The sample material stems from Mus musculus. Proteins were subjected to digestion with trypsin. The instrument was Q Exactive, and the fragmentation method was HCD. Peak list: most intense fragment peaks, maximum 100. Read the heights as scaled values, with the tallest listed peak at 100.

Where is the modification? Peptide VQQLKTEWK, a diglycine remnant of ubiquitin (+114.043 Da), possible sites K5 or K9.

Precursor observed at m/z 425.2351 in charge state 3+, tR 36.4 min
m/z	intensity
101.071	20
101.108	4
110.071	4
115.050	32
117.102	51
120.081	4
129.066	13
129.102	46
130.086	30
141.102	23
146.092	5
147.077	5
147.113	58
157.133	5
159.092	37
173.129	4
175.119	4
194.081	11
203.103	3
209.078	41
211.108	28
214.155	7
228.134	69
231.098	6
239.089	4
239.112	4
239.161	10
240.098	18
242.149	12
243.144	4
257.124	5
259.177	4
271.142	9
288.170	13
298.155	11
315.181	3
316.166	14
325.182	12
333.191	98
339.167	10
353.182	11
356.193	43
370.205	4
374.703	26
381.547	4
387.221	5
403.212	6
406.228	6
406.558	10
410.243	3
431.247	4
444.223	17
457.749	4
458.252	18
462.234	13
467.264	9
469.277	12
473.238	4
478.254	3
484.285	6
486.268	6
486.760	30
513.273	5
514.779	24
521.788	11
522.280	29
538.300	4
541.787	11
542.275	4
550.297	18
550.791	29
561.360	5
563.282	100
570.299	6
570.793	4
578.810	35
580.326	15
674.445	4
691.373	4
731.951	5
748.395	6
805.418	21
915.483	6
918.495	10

K5 bears the modification, and the peptide is VQQLK(gg)TEWK. A fit to y1 at 147.113, y2 at 333.191 and y4 at 563.282 is obtained with K5 and not with K9.

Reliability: firm, 99%
Peak identities: 147.113 [y1]; 333.191 [y2]; 462.234 [y3]; 563.282 [y4]; 805.418 [y5]; 403.212 [y5++]; 918.495 [y6]; 228.134 [b2]; 356.193 [b3]; 469.277 [b4]; 129.102 [y1-H2O]; 130.086 [y1-NH3]; 315.181 [y2-H2O]; 316.166 [y2-NH3]; 444.223 [y3-H2O]; 514.779 [y7-H2O++]; 578.810 [y8-H2O++]; 211.108 [b2-NH3]; 339.167 [b3-NH3]; 203.103 [TE-CO internal]; 214.155 [QL-CO internal]; 231.098 [TE internal]; 242.149 [QL internal]; 257.124 [QQ internal]; 370.205 [QQL internal]; 473.238 [K(gg)TE internal]; 484.285 [QLK(gg) internal]; 101.071 [immonium Q]; 101.108 [immonium K]; 159.092 [immonium W]